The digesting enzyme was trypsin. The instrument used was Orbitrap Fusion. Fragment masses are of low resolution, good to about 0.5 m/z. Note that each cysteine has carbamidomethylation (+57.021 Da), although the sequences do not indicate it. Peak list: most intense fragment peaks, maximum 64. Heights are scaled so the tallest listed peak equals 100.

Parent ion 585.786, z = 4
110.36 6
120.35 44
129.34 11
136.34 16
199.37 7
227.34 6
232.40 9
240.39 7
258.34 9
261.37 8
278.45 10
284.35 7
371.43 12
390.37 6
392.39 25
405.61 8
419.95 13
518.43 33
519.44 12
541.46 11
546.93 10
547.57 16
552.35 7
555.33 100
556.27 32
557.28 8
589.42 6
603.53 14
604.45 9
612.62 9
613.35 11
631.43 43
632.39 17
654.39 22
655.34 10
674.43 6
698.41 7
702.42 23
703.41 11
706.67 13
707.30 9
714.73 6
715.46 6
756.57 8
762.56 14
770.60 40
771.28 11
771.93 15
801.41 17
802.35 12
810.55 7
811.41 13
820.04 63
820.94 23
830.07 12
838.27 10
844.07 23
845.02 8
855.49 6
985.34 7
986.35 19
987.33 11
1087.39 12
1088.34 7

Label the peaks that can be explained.
y4 555.33
y4²⁺ 278.45
y5 654.39
y6 801.41
y8 986.35
y12²⁺ 707.30
y13²⁺ 771.28
y14²⁺ 820.04
y15²⁺ 855.49
b4 518.43
b5 631.43
b6 702.42
b14²⁺ 770.60
b15²⁺ 844.07
a6 674.43
Imm-F 120.35
b4 isotope 519.44
y4 isotope 556.27
b5 isotope 632.39
y5 isotope 655.34
b6 isotope 703.41
y8 isotope 987.33

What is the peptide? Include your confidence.
#1 KELFIAPEGMHTGQFVYCGR (prob. 0.99)